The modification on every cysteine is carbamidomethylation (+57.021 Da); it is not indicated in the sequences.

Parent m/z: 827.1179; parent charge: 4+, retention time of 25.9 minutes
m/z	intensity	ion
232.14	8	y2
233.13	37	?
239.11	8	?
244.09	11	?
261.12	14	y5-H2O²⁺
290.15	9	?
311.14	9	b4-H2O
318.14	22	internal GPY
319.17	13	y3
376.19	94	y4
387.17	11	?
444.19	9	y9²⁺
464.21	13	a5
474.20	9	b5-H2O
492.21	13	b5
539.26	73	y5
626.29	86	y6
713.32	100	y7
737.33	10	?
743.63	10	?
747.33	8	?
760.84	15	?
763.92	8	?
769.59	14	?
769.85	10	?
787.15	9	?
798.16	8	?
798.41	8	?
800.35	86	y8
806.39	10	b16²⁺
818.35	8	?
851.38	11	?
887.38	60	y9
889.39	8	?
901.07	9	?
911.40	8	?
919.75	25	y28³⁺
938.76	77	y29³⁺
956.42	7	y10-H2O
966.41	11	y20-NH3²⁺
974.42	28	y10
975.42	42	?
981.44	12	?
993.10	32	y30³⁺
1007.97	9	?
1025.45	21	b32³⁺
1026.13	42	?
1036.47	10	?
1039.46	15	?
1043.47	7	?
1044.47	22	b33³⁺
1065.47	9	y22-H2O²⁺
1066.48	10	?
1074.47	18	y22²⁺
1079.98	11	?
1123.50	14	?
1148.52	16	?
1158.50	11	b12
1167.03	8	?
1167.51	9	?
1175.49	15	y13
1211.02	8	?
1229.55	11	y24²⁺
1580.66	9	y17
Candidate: SSGPYGGGGQYFAKPR(cit)NQGGYGGSSSSSSYGSGR, 70%; alternatively SSGPYGGGGQYFAKPRN(deam)QGGYGGSSSSSSYGSGR, 10%; alternatively SSGPYGGGGQYFAKPRNQ(deam)GGYGGSSSSSSYGSGR, 5%
Taxon: Homo sapiens

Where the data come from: Source species: Homo sapiens. Enzyme: trypsin.